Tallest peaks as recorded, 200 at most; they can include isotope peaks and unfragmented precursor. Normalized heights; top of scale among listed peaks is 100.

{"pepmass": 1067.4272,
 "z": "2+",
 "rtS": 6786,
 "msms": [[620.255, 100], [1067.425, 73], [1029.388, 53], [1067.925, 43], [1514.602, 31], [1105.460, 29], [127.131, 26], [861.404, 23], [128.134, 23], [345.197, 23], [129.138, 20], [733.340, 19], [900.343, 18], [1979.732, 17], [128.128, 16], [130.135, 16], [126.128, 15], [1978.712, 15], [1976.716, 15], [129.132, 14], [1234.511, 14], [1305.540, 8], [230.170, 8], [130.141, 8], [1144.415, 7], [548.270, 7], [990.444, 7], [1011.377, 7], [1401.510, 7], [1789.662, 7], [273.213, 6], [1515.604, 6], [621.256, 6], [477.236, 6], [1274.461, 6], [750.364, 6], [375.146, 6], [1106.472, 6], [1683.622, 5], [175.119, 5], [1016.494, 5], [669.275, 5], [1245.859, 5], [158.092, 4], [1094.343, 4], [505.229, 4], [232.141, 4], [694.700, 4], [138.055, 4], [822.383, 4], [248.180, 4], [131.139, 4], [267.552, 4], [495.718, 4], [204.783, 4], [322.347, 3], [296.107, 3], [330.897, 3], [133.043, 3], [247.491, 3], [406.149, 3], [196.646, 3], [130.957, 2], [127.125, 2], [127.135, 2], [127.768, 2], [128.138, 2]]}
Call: [+229.1629]-DC[+57.0215]DLQEDEAC[+57.0215]YNC[+57.0215]GR
ID confidence: 0.99
Next best: none
Mods: a TMT 6/10/11-plex tag on the N-terminus, carbamidomethylation on C2, carbamidomethylation on C10 and carbamidomethylation on C13
Precursor error: -0.1 ppm
Share of listed intensity explained: 83%
Backbone bonds with an ion: 12 of 14
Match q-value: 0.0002
Protein's organism: Homo sapiens
Neutral mass: 2132.840 Da
Peak labels: 126.128 -> reporter ion; 127.125 -> reporter ion; 127.131 -> reporter ion; 127.135 -> reporter ion; 128.128 -> reporter ion; 128.134 -> reporter ion; 128.138 -> reporter ion; 129.132 -> reporter ion; 129.138 -> reporter ion; 130.135 -> reporter ion; 130.141 -> reporter ion; 131.139 -> reporter ion; 133.043 -> immonium C(cam); 158.092 -> y1-NH3; 175.119 -> y1; 230.170 -> tag ion; 232.141 -> y2; 345.197 -> b1; 375.146 -> y3-NH3; 477.236 -> a2; 505.229 -> b2; 620.255 -> b3; 621.256 -> b3 iso1; 669.275 -> y5; 733.340 -> b4; 861.404 -> b5; 900.343 -> y7; 990.444 -> b6; 1011.377 -> y8-H2O; 1029.388 -> y8; 1067.425 -> precursor^2+; 1067.925 -> precursor^2+ iso1; 1105.460 -> b7; 1106.472 -> b7 iso1; 1144.415 -> y9; 1234.511 -> b8; 1305.540 -> b9; 1401.510 -> y11; 1514.602 -> y12; 1515.604 -> y12 iso1; 1789.662 -> y14

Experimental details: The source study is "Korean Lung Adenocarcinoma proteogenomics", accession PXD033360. The specimen is from Homo sapiens. The sample: material: lung tissue; clinical group: never-smoker lung adenocarcinoma without EGFR or ALK alteration; extract: tryptic peptides, high-pH reversed-phase fraction, global proteome; fraction: 13. The protein sample was treated with trypsin for digestion. Fragment spectra were generated by HCD and measured on Q Exactive.